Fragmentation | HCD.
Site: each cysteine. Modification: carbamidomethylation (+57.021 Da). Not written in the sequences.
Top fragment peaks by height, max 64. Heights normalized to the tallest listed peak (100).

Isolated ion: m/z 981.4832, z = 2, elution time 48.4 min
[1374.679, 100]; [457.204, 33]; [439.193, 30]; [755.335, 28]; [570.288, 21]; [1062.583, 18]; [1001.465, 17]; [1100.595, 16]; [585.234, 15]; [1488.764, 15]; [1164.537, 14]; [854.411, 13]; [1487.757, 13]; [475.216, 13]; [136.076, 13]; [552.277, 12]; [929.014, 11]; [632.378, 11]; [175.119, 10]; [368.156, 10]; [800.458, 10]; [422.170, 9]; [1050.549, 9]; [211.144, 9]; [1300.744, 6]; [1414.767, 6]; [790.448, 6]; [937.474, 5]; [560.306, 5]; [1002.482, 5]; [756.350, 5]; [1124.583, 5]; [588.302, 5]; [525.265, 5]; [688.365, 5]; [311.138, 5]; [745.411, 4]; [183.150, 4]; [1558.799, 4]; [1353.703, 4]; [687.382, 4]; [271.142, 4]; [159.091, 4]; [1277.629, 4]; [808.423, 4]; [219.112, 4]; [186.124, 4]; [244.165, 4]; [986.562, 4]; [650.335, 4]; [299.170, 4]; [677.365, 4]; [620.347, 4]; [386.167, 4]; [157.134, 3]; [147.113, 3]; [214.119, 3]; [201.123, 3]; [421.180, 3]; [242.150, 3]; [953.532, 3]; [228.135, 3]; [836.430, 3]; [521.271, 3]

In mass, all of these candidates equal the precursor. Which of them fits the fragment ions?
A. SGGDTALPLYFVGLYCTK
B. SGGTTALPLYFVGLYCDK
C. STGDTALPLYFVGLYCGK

Choice B, SGGTTALPLYFVGLYCDK.

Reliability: 0.99
Matched peaks: 147.113 (y1 +K) | 422.170 (y3 +CD) | 585.234 (y4 +Y) | 755.335 (y6 +GL) | 854.411 (y7 +V) | 1001.465 (y8 +F) | 1164.537 (y9 +Y) | 1277.629 (y10 +L) | 1374.679 (y11 +P) | 1487.757 (y12 +L) | 1558.799 (y13 +A) | 475.216 (b6) | 588.302 (b7 +L) | 386.167 (b5-H2O) | 457.204 (b6-H2O) | 570.288 (b7-H2O) | 560.306 (a7) | 183.150 (internal LP-CO) | 211.144 (internal LP) | 311.138 (internal YF) | 620.347 (internal PLYFV) | 677.365 (internal PLYFVG) | 136.076 (immonium Y) | 1488.764 (y12 13C)